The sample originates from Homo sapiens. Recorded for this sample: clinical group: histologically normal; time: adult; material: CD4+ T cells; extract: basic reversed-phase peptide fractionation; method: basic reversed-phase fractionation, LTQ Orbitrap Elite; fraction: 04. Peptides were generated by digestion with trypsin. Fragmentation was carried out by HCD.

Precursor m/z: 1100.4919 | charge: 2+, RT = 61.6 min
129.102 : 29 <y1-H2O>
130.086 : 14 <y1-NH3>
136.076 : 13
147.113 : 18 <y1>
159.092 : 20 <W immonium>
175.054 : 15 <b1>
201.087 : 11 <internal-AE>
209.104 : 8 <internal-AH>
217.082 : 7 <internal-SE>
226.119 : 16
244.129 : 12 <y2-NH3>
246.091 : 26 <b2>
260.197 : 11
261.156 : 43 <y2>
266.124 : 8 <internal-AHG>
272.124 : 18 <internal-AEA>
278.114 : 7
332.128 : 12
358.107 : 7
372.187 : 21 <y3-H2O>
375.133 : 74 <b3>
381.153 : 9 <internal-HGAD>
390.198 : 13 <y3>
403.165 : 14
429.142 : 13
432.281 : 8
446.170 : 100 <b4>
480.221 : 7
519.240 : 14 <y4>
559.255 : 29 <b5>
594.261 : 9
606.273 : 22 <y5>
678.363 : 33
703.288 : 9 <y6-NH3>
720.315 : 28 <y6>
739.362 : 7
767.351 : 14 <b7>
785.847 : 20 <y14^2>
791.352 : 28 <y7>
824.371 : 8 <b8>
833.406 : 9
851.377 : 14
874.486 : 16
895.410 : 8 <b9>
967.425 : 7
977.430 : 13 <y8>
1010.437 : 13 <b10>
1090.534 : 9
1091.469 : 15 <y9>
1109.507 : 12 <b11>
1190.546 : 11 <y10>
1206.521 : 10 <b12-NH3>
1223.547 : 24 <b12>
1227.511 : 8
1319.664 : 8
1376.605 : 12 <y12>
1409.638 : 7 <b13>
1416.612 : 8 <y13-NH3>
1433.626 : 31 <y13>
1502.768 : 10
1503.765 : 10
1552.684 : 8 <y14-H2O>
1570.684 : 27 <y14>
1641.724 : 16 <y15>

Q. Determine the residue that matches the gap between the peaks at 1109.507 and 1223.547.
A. Difference 114.040, in line with asparagine (N) (residue mass 114.043).

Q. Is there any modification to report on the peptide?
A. Yes, namely carbamylation on the N-terminus.

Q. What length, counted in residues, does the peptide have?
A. It contains 20 residues.

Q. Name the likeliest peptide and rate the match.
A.
1. (+43.01)-MAEALAHGADVNWANSEENK: 99%

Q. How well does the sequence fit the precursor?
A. Theoretical m/z 1100.4898; mass error +1.9 ppm.

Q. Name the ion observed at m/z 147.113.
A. Peak m/z 147.113 -> y1: the last residue (K), charge 1+.

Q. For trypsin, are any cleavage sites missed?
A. It has none.

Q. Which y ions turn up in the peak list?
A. y1, y2, y3, y4, y5, y6, y7, y8, y9, y10, y12, y13, y14 and y15.